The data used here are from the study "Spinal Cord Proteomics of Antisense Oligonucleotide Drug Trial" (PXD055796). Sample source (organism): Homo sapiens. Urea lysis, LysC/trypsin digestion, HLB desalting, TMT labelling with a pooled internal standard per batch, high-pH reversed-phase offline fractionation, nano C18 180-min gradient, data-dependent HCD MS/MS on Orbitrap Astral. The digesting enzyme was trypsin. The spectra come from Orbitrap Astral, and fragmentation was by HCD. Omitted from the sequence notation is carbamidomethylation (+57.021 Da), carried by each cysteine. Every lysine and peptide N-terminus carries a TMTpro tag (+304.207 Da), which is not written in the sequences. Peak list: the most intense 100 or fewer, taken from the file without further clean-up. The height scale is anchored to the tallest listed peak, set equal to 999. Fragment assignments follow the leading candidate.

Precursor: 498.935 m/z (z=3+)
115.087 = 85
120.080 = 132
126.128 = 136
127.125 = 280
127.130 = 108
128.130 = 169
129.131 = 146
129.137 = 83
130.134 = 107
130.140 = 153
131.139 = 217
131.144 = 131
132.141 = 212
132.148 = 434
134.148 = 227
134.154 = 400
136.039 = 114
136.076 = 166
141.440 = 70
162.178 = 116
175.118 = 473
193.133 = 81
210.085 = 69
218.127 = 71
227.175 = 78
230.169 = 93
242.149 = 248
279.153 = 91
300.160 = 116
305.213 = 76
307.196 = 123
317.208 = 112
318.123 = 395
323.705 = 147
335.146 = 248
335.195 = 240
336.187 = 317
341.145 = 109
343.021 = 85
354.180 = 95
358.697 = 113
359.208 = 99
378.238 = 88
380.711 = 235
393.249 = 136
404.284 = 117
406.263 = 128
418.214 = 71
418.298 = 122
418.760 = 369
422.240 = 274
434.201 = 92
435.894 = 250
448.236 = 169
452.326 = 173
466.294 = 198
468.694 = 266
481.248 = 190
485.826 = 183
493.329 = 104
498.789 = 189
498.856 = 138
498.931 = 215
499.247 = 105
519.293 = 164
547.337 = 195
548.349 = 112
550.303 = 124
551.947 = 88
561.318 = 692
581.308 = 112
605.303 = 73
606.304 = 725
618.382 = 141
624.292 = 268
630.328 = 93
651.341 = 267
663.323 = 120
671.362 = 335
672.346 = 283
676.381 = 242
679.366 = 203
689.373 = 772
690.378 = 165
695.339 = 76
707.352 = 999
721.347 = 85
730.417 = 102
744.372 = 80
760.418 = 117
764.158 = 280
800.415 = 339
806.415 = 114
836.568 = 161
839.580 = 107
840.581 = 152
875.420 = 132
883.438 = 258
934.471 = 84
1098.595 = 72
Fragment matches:
reporter: 126.128
reporter: 127.125
reporter: 127.130
reporter: 128.130
reporter: 129.131
reporter: 129.137
reporter: 130.134
reporter: 130.140
reporter: 131.139
reporter: 131.144
reporter: 132.141
reporter: 132.148
reporter: 134.148
reporter: 134.154
y1: 175.118
intact tag: 305.213
y2-NH3: 318.123
y2: 335.146
a1: 406.263
y3: 448.236
p+++: 498.931
y4: 561.318
b3: 606.304
y5-NH3: 672.346
y5: 689.373
y5 isotope: 690.378
b4: 707.352
b5: 806.415
b6: 934.471
Best candidate: EGDTVQLLCR
Certainty: 99%
Alternatives: none
Calculated mass: 1493.7833 Da; Share of listed intensity explained: 44%; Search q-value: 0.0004; Taxon: Homo sapiens